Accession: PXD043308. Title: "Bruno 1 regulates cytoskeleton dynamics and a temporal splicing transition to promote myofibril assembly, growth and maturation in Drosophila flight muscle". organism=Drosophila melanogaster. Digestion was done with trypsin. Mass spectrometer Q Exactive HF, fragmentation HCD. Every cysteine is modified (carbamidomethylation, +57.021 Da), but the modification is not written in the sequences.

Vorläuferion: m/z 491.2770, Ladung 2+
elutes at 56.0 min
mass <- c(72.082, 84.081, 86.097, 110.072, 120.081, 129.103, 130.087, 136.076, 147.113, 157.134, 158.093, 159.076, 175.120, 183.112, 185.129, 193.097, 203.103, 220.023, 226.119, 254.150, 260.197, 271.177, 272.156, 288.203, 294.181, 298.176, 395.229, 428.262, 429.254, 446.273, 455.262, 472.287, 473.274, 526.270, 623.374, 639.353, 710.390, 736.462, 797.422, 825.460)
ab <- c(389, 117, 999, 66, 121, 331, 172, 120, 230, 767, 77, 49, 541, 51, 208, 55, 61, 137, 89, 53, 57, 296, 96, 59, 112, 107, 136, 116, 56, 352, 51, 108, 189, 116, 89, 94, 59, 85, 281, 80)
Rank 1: ALSALMTFK
Reliability: 0.99
Also possible: n/a
Chemical formula: C45H76N10O12S
Precursor mass error: +3.0 ppm
Intensity explained: 54%
Bond coverage: 7 of 8
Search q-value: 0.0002
Source protein: Glutamate dehydrogenase, mitochondrial (Gdh, P54385)
Position in protein: 154-162
Protein's organism: Drosophila melanogaster
Observed mass: 980.539 Da
Fragment annotation: immonium L/I = 86.097; a(2) = 157.134; y(1)-H2O = 129.103; y(7) = 797.422; y(1) = 147.113; b(2) = 185.129; y(1)-NH3 = 130.087; y(3) = 395.229; immonium F = 120.081; immonium K-NH3 = 84.081; y(4) = 526.270; y(2) = 294.181; y(5) = 639.353; y(6) = 710.390; b(3)-H2O = 254.150; SA internal = 159.076